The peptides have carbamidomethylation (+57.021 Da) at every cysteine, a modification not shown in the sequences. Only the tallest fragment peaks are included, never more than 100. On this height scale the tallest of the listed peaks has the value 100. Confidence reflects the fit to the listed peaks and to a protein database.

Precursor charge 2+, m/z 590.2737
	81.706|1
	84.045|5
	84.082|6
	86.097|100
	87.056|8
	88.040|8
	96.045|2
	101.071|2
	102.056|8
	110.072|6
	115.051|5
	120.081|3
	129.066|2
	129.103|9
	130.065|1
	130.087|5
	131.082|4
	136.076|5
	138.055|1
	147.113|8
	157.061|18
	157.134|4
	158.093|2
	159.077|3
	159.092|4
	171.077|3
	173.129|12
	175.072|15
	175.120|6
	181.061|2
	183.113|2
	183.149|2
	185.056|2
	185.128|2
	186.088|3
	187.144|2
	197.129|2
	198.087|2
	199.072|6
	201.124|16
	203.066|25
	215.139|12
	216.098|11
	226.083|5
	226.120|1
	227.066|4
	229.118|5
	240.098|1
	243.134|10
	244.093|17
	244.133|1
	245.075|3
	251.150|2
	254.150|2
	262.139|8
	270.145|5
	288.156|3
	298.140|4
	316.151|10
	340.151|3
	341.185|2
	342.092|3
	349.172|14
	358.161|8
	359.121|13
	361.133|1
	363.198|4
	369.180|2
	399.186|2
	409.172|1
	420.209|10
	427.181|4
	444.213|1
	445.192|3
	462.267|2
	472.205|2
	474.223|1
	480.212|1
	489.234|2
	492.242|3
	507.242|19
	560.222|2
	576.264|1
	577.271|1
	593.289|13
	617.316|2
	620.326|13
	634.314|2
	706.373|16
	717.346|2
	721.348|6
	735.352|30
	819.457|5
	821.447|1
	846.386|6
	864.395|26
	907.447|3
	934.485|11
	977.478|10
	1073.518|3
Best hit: SDLEDLSASDK
Estimated probability: 99%
Other possibilities: none close
Calculated mass: 1178.5303 Da
Explained intensity: 65%
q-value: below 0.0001
Assigned peaks: {"86.10": "imm. L/I", "735.35": "y7", "864.40": "y8", "203.07": "b2", "507.24": "y5", "201.12": "int. LS", "175.07": "a2", "349.17": "y3", "620.33": "y6", "173.13": "int. LS-CO", "215.14": "int. LE-CO", "977.48": "y9", "243.13": "int. LE", "316.15": "b3", "420.21": "y4", "129.10": "y1-H2O", "88.04": "imm. D", "147.11": "y1", "262.14": "y2", "102.06": "imm. E", "358.16": "int. DLE", "84.08": "imm. K-NH3", "846.39": "y8-H2O", "229.12": "int. DL", "84.05": "imm. E-H2O", "130.09": "y1-NH3", "298.14": "b3-H2O", "131.08": "int. SA-CO", "427.18": "b4-H2O", "227.07": "int. ED-H2O", "159.08": "int. SA", "245.08": "int. ED", "340.15": "int. DLE-H2O", "445.19": "b4", "288.16": "a3", "717.35": "y7-H2O", "185.06": "b2-H2O", "183.11": "int. LS-H2O", "560.22": "b5", "244.13": "y2-H2O", "361.13": "int. SASD"}

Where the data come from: Protein cleavage by trypsin. Fragmentation method: HCD.